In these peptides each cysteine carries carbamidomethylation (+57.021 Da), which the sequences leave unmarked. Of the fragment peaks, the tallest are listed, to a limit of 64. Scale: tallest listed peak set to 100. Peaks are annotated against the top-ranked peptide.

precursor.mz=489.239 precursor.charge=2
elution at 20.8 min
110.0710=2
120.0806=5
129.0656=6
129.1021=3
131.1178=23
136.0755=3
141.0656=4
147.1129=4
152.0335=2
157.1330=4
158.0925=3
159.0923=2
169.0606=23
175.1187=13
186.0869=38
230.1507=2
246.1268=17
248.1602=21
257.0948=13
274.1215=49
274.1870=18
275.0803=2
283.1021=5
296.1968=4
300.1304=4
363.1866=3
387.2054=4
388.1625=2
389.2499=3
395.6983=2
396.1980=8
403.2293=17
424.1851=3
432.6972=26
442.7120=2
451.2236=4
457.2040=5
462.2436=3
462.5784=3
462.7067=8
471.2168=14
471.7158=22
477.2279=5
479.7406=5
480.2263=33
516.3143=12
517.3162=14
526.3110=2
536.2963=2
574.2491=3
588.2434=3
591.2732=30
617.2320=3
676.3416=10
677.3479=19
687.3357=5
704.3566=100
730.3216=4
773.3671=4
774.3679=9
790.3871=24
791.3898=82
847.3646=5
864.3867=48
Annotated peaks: y1 (147.1129) | y2 (248.1602) | y3 (363.1866) | y4 (477.2279) | y5 (591.2732) | y6 (704.3566) | y7 (864.3867) | y7(2+) (432.6972) | b2 (274.1215) | b3 (387.2054) | b6 (730.3216) | y1-18 (129.1021) | y2-18 (230.1507) | y5-17 (574.2491) | y6-17 (687.3357) | y7-17 (847.3646) | y7-17(2+) (424.1851) | a2 (246.1268) | int. CLN (388.1625) | int. LNND (457.2040)
Possible sequences:
  LCLNNDTK 99%
Elemental formula: C39H68N12O15S
Intensity explained: 41%
Measured neutral mass: 976.463 Da
Order not fixed by the main ion series: none
Likely interfering peptide: GQNCLEVR (2+, m/z 488.24): y1 (175.1187) | b2 (186.0869) | y2 (274.1870) | b3 (300.1304) | y3 (403.2293) | y4 (516.3143) | y5 (676.3416) | y6 (790.3871)

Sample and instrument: The sample: run type: standard. Dissociation method: HCD. Sample: chemically synthesised peptides.